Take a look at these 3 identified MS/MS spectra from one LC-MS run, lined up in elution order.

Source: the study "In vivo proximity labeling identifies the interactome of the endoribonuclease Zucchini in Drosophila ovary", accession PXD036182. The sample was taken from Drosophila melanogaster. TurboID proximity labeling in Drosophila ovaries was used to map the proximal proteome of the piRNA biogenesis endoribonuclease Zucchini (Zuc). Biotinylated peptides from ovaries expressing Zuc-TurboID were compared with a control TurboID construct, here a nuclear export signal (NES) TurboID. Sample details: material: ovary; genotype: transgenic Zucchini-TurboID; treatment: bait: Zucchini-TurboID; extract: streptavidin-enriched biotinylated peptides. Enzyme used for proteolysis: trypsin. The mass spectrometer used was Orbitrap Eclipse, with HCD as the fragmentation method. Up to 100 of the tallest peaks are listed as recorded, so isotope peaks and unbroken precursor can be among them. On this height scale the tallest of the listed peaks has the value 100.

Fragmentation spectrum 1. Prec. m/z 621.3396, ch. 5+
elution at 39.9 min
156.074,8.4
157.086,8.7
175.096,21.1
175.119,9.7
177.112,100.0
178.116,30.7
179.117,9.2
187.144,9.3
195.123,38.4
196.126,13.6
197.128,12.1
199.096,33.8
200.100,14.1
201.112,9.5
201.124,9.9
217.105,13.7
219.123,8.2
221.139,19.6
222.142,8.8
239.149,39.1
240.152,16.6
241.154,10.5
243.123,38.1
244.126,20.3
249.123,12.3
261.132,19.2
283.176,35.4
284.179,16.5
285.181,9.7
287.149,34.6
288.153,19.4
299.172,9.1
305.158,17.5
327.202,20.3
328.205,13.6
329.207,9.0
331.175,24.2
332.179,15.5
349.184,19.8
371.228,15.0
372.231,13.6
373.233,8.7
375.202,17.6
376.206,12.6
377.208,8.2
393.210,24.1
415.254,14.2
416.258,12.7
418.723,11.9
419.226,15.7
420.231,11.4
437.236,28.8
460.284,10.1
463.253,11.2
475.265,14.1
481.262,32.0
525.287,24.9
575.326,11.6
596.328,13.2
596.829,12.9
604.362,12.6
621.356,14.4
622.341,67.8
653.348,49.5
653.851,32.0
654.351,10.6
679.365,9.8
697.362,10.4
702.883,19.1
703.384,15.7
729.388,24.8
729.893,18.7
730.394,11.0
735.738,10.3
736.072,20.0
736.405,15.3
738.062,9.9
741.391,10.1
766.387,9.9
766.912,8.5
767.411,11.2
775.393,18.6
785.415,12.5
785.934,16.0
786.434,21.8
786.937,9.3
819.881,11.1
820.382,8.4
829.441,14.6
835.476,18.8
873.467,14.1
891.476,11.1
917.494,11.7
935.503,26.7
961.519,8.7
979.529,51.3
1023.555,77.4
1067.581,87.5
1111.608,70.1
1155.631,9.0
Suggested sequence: ESRIVNHLIENVQLTETYKFIGNTKR
Confidence: 90%
PTMs: none
Elemental formula: C137H224N40O42
Calculated mass: 3101.6622 Da
Cleavages seen: 10 of 25
Interpreted peaks: 175.12 y1 | 418.72 b7^2 | 475.27 b8^2 | 575.33 y5 | 596.33 b10^2 | 596.83 b10^2+i | 653.35 b11^2 | 653.85 b11^2+i | 654.35 b11^2+2i | 702.88 b12^2 | 703.38 b12^2+i | 729.39 y12^2 | 729.89 y12^2+i | 730.39 y12^2+2i | 766.91 b13^2 | 767.41 b13^2+i | 785.93 y13^2 | 786.43 y13^2+i | 786.94 y13^2+2i | 835.48 y7

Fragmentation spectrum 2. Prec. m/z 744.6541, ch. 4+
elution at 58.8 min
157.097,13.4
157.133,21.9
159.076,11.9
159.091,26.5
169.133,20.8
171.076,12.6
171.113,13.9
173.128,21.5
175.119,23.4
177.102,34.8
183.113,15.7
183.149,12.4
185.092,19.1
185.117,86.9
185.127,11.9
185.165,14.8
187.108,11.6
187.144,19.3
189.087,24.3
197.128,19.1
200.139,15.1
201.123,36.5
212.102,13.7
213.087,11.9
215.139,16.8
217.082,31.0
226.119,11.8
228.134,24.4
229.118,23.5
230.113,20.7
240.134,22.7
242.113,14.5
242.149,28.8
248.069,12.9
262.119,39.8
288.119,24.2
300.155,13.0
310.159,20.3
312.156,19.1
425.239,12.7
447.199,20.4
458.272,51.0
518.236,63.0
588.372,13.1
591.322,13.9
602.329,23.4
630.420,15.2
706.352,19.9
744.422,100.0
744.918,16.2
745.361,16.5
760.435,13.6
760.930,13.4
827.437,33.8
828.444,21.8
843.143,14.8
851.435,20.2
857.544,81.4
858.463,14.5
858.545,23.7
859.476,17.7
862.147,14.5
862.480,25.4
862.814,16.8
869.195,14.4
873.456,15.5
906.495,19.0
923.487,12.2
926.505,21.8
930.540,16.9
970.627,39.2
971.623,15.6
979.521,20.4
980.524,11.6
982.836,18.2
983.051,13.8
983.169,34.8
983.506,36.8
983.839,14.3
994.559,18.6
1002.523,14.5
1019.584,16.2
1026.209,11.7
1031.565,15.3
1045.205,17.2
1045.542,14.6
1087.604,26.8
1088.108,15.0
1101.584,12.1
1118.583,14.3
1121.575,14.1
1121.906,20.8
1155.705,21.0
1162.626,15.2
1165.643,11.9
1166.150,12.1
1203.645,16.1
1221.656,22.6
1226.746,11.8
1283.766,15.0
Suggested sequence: SEAINSSLWEITLLQKHVVPEVANAAR
Confidence: 90%
PTMs: none
Elemental formula: C132H215N37O41
Calculated mass: 2974.5876 Da
Cleavages seen: 8 of 26
From protein: LD21615p (Dmel\CG2875, Q9W4R1)
Interpreted peaks: 159.09 immonium W | 175.12 y1 | 189.09 a2 | 217.08 b2 | 288.12 b3 | 827.44 y8 | 828.44 y8+i | 926.51 y9 | 994.56 y18^2 | 1087.60 y19^2 | 1088.11 y19^2+i | 1162.63 y11

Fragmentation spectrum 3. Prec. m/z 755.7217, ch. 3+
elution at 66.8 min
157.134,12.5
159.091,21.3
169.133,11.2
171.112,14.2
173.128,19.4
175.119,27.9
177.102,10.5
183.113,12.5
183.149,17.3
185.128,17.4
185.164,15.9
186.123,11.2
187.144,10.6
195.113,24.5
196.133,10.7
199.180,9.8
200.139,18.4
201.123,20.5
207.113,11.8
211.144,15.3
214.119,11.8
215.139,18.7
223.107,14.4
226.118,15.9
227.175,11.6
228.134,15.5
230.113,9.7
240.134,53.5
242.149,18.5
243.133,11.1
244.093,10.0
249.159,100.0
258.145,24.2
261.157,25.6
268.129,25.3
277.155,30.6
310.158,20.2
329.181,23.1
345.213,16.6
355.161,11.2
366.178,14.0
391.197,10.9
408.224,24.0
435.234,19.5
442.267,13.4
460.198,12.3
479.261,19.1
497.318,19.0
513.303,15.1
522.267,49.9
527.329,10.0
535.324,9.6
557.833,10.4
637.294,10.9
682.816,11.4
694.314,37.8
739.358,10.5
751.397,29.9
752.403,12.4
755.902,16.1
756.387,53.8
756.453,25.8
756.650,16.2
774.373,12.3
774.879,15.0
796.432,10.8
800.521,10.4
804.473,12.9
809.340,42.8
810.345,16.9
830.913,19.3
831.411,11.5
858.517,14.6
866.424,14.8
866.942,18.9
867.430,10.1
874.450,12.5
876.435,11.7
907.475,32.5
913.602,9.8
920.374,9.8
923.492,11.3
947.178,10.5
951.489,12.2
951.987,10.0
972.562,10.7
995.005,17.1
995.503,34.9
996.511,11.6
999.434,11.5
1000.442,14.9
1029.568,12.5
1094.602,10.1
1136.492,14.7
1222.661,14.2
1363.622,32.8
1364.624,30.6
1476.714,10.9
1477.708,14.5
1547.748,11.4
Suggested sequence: YLSGLALAIGGLHC(+57.02)SMNVFNK
Confidence: 99%
PTMs: carbamidomethylation on C14
Elemental formula: C101H161N27O28S2
Calculated mass: 2264.1446 Da
Cleavages seen: 11 of 20
Interpreted peaks: 228.13 int(IGG) | 240.13 int(LSG-H2O) | 242.15 int(GLA) | 249.16 a2 | 258.15 int(LSG) | 261.16 y2 | 277.16 b2 | 329.18 int(SGLA) | 391.20 y3-NH3 | 408.22 y3 | 774.37 y14^2 | 774.88 y14^2+i | 830.91 y15^2 | 831.41 y15^2+i | 866.42 y16^2 | 951.49 y18^2 | 951.99 y18^2+i | 995.01 y19^2 | 995.50 y19^2+i | 999.43 y8 | 1136.49 y9 | 1363.62 y12 | 1364.62 y12+i | 1476.71 y13 | 1477.71 y13+i | 1547.75 y14